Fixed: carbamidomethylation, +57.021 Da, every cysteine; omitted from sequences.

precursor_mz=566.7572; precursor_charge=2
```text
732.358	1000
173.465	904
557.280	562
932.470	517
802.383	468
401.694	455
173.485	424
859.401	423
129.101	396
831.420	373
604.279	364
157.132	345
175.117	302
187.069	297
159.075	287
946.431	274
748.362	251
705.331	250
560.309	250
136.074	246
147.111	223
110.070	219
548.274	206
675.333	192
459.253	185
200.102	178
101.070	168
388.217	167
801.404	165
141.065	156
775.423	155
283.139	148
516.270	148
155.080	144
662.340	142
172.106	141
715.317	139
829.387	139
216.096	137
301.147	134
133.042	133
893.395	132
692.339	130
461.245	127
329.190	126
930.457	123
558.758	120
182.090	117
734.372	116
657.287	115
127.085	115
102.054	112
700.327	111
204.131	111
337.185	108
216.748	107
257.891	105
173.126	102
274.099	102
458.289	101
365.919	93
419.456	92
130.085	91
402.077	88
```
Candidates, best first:
- GESGPTGSMGPR (99%)
Elemental formula: C44H73N15O18S | Intensity explained: 24% | Taxon: Labeo rohita | Order not shown by the fragments: G1-E2, G7-M9, G10-P11
Ions assigned: 802.38: y8; 401.69: y8(2+); 859.40: y9; 604.28: y6; 175.12: y1; 187.07: b2; 159.08: a2; 946.43: y10; 705.33: y7; 329.19: y3; 102.05: immonium E; 274.10: b3

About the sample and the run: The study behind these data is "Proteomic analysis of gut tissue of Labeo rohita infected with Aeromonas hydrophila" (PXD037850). Sample source (organism): Labeo rohita. Proteomic comparison of intestine tissue of Labeo rohita (rohu) infected with Aeromonas hydrophila versus PBS-injected controls, sampled 48 hours after challenge. Label-free discovery proteomics on four pooled samples per group, with targeted SRM validation. Experimental condition: material: intestine tissue; treatment: vehicle (PBS injection); time: 48 hours post infection. Digestion protease: trypsin. MS instrument: Orbitrap Fusion | fragmentation: HCD.